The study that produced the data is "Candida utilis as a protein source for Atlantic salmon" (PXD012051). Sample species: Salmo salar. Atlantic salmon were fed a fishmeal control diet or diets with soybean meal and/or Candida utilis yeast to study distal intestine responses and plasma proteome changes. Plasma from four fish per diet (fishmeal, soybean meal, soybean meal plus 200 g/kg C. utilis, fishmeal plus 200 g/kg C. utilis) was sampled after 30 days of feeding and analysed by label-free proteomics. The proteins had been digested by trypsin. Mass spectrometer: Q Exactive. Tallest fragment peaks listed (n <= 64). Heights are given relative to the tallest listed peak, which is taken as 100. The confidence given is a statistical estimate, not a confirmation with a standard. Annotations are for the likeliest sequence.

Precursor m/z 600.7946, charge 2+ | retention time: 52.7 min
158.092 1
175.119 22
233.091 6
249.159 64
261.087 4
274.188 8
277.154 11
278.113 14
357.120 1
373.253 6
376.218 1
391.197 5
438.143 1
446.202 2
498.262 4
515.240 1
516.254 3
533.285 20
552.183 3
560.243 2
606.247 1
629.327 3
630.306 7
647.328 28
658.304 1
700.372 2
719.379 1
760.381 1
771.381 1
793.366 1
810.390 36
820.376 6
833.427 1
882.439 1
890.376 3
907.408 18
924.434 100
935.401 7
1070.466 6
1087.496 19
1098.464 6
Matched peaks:
158.092 → y1-NH3
175.119 → y1
249.159 → a2
274.188 → y2
277.154 → b2
278.113 → int(YN)
373.253 → y3
391.197 → b3
438.143 → int(YNC[Carbamidomethyl])
516.254 → y4-NH3
533.285 → y4
552.183 → int(NYNC[Carbamidomethyl])
630.306 → y5-NH3
647.328 → y5
793.366 → y6-NH3
810.390 → y6
907.408 → y7-NH3
924.434 → y7
1070.466 → y8-NH3
1087.496 → y8
Candidate peptides: {"LYNYNC[Carbamidomethyl]VVR": "secure, 99%"}
Molecular formula: C53H81N15O15S
Matched intensity: 87%
Backbone bonds with an ion: 8 of 8
Source protein: Fetuin B (fetub, A0A1S3KK24)
Taxon: Salmo salar
Neutral mass: 1199.575 Da
Residues whose order the peaks leave open: none